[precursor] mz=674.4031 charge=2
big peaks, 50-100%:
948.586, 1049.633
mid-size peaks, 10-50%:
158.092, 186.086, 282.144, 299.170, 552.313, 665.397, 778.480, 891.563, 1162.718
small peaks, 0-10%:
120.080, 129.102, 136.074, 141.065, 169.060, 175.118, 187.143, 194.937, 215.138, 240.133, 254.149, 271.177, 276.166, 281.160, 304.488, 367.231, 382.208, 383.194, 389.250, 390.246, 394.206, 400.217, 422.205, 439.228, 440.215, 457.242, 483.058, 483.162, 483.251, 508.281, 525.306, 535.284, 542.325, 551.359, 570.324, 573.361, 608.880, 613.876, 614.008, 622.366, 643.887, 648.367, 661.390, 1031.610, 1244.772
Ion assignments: {"175.118": "y1", "276.166": "y2", "389.250": "y3", "552.313": "y4", "665.397": "y5", "778.480": "y6", "891.563": "y7", "948.586": "y8", "1049.633": "y9", "1162.718": "y10", "186.086": "b2", "299.170": "b3", "400.217": "b4", "457.242": "b5", "570.324": "b6", "535.284": "y4-17", "648.367": "y5-17", "169.060": "b2-17", "281.160": "b3-18", "282.144": "b3-17", "382.208": "b4-18", "383.194": "b4-17", "439.228": "b5-18", "440.215": "b5-17", "158.092": "a2", "271.177": "a3", "542.325": "a6", "187.143": "internal LT-28", "215.138": "internal LT", "136.074": "immonium Y"}
Candidate: NALTGLLLYLTR [99%]
PTMs: none
Precursor mass error: -0.4 ppm
Backbone bonds with an ion: 10 of 11
Measured neutral mass: 1346.792 Da
Order not shown by the fragments: N1-A2

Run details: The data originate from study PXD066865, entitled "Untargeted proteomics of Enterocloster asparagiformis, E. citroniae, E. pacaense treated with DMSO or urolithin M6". Recorded for this sample: material: cell lysate; treatment: vehicle (DMSO); time: 4 h. The digestion used trypsin. Measurements were performed with Orbitrap Fusion as the instrument.